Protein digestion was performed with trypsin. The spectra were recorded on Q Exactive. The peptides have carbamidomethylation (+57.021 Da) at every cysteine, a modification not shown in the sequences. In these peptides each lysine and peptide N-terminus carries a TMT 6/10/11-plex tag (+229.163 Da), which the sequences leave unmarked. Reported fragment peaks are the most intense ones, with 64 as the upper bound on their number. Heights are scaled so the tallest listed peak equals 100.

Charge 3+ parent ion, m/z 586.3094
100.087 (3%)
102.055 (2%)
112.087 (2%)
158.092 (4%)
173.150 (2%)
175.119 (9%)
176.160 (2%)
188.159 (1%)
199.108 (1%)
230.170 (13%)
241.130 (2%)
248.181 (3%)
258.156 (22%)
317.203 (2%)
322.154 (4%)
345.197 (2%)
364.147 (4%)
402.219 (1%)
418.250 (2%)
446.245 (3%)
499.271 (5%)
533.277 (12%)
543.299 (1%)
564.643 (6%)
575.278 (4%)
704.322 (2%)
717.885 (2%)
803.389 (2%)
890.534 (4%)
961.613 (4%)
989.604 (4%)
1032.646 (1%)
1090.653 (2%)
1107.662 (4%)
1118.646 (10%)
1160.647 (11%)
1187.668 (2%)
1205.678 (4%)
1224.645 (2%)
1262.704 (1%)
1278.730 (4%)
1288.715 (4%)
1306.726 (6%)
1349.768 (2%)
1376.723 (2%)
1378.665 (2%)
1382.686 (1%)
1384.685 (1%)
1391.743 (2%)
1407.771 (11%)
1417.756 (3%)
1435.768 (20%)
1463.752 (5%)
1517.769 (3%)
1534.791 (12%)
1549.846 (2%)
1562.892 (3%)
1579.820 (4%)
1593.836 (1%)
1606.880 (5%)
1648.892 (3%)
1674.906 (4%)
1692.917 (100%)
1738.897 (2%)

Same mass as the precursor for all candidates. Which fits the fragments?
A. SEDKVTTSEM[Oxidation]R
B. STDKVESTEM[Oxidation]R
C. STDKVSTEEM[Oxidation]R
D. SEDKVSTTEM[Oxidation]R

Choose B, STDKVESTEM[Oxidation]R.

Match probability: 0.99
Fragment ions:
258.156: y2-CH4SO
1435.768: b9
230.170: whole tag
533.277: b3
1407.771: a9
1160.647: y8-CH4SO
1118.646: b6
175.119: y1
1306.726: b8
575.278: y5-CH4SO
890.534: b4
1205.678: b7
1288.715: b8-H2O
989.604: b5
322.154: y2
961.613: a5
1278.730: a8
158.092: y1-NH3
1417.756: b9-H2O
112.087: immonium R-NH3
1090.653: a6
704.322: y6-CH4SO
317.203: b1
1376.723: y10-CH4SO
418.250: b2
102.055: immonium E
803.389: y7-CH4SO
1224.645: y8
1187.668: b7-H2O